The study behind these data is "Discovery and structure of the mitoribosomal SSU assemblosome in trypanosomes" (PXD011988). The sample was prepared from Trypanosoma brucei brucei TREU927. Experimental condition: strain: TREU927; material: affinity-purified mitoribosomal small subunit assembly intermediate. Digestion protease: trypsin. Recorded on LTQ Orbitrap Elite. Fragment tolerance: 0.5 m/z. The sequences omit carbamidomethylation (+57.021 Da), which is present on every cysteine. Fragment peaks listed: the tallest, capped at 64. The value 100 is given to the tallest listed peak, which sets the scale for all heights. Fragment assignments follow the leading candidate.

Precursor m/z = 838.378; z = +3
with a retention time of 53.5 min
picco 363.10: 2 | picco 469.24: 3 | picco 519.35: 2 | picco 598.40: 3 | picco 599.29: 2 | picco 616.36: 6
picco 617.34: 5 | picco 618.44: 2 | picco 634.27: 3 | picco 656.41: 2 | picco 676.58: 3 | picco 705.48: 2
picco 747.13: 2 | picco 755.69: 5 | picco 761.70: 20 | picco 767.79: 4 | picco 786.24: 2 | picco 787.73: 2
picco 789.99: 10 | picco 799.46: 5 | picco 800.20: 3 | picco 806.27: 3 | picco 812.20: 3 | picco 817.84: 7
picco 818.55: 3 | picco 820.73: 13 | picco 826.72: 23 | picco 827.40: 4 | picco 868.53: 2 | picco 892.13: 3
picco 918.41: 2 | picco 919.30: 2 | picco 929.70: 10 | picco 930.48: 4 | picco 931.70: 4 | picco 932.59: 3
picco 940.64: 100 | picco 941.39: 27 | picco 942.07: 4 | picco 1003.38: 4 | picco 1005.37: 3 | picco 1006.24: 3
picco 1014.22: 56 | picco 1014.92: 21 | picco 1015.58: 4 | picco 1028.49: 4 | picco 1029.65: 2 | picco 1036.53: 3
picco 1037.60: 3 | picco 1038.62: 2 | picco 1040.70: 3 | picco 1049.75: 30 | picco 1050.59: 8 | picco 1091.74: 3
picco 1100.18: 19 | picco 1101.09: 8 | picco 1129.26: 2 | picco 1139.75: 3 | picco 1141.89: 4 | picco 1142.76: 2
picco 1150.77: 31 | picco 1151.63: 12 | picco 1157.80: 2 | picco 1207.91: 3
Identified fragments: y3 at 363.10, b5-H2O at 469.24, b6-H2O at 616.36, b6 at 634.27, y7 at 705.48, y14++ at 789.99, y8 at 868.53, y16++ at 892.13, b9-NH3 at 918.41, y17++ at 940.64, y18++ at 1014.22, y9 at 1028.49, y9 13C at 1029.65, y19++ at 1049.75, y20++ at 1100.18, y21++ at 1150.77
Best hit: VNTTAFPGFPSNTECYTLGASEK, carrying a sodium ion in place of a proton (+21.982 Da) at an undetermined site (0.90)
Source protein: RESC1/2 CYTH-like domain-containing protein (Tb07.22O10.680, Q57XL7); Position in protein: 173-195; Taxon: Trypanosoma brucei; Precursor neutral mass: 2512.112 Da